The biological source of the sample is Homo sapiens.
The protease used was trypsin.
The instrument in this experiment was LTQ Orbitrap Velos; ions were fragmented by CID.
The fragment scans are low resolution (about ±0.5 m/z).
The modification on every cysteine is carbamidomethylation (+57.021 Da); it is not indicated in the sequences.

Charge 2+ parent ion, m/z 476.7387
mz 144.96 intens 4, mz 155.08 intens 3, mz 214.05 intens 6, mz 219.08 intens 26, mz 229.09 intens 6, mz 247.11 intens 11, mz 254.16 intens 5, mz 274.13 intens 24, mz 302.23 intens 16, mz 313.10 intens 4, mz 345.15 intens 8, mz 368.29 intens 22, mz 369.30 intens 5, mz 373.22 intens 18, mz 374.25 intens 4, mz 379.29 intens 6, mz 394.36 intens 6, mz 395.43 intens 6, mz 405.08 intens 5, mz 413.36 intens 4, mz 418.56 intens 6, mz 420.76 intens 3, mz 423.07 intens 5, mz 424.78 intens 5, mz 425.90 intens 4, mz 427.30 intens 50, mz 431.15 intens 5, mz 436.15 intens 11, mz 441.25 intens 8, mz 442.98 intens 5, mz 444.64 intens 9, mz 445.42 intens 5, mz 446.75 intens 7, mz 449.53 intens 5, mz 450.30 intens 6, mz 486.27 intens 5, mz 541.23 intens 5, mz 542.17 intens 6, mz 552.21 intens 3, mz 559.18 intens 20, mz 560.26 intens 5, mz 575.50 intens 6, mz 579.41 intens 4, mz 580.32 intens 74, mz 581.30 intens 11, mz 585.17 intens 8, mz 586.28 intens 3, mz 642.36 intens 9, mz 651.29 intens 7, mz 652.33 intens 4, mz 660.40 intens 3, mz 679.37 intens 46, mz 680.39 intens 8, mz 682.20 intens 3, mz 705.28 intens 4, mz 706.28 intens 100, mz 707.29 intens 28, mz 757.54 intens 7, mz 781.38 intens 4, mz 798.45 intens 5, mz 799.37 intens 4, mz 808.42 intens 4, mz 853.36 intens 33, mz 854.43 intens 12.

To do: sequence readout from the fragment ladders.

Neutral precursor mass: 951.463 Da, from m/z 476.7387 at charge 2+.

y series, C-terminal residue first, counted from water plus a proton (19.018):
y ion 155.08: +136.06 = a gap that this step does not resolve
y ion 302.23: +147.15 = F
y ion 431.15: +128.92 = E
y ion 559.18: +128.03 = K/Q
y ion 706.28: +147.10 = a gap consistent with F, or M(+15.99)
y ion 853.36: +147.08 = F
Beyond the last y ion, up to the whole peptide (MH+): 99.11 = V

b series | from N-terminus | start H+ (1.007):
b2 247.11: +246.10 = a gap that could be D + M, or F + V, or M(+15.99) + V
b ion 651.29: +404.18 = a gap that this step does not resolve
b ion 798.45: +147.16 = F
Interval from the last b ion to the full peptide (MH+ less H2O): 136.01 = a gap that this step does not resolve

Partial sequence: VF[147.10](K/Q)EF[136.06].

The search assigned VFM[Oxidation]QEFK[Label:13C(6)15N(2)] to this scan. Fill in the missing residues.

M[Oxidation] weighs 147.035, for the gap of 147.10.
K[Label:13C(6)15N(2)] weighs 136.109, for the gap of 136.06.
Its calculated mass is 951.462 Da, and the precursor gives 951.463.

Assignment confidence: 99%
Assignments: y(1) at 155.08, y(2) at 302.23, y(3) at 431.15, y(4) at 559.18, y(5) at 706.28, y(6) at 853.36, y(6)(2+) at 427.30, b(2) at 247.11, b(5) at 651.29, b(6) at 798.45, y(4)-H2O at 541.23, b(2)-H2O at 229.09, b(6)-NH3 at 781.38, a(2) at 219.08, y(4) iso1 at 560.26, b(5) iso1 at 652.33, y(5) iso1 at 707.29, y(6) iso1 at 854.43